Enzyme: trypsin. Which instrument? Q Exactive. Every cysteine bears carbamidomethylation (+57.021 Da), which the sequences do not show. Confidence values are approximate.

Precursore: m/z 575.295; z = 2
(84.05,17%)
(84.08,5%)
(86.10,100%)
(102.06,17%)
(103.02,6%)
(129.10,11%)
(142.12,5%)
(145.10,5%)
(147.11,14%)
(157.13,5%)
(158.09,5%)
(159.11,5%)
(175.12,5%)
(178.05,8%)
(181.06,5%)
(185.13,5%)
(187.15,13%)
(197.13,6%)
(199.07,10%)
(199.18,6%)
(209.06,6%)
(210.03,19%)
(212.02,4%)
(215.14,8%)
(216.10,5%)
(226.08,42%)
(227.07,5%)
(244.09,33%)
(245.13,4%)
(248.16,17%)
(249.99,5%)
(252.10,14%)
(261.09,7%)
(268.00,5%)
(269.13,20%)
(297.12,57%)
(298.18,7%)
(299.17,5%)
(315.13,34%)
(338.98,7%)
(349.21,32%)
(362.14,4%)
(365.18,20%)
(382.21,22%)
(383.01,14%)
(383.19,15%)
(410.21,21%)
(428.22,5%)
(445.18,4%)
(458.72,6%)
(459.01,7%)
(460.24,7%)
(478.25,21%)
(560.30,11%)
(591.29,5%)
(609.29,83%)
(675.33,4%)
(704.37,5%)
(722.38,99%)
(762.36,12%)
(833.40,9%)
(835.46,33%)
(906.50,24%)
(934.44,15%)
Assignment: ENALIMETTK
Confidence: very high
Other contenders: none in contention
Cleavages seen: 8 of 9
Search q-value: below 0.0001
Measured neutral mass: 1148.575 Da
Residues whose order the peaks leave open: E1-N2
Peak labels: imm. E-H2O = 84.05, imm. K-NH3 = 84.08, imm. L/I = 86.10, a_1 = 102.06, y_1-H2O = 129.10, y_1 = 147.11, int AL-CO = 157.13, int AL = 185.13, a_2 = 216.10, b_2-H2O = 226.08, b_2-NH3 = 227.07, b_2 = 244.09, int IM = 245.13, y_2 = 248.16, int ME = 261.09, b_3-H2O = 297.12, int NAL = 299.17, b_3 = 315.13, y_3 = 349.21, int MET = 362.14, b_4-H2O = 410.21, b_4 = 428.22, y_4-H2O = 460.24, y_4 = 478.25, y_5-H2O = 591.29, y_5 = 609.29, y_6-H2O = 704.37, y_6 = 722.38, y_7 = 835.46, y_8 = 906.50
Probable co-eluting peptide: LTTASDWAAGR [z=2] - y_1 = 175.12, b_2 = 215.14, y_5 = 560.30, y_6 = 675.33, y_7 = 762.36, y_8 = 833.40, y_9 = 934.44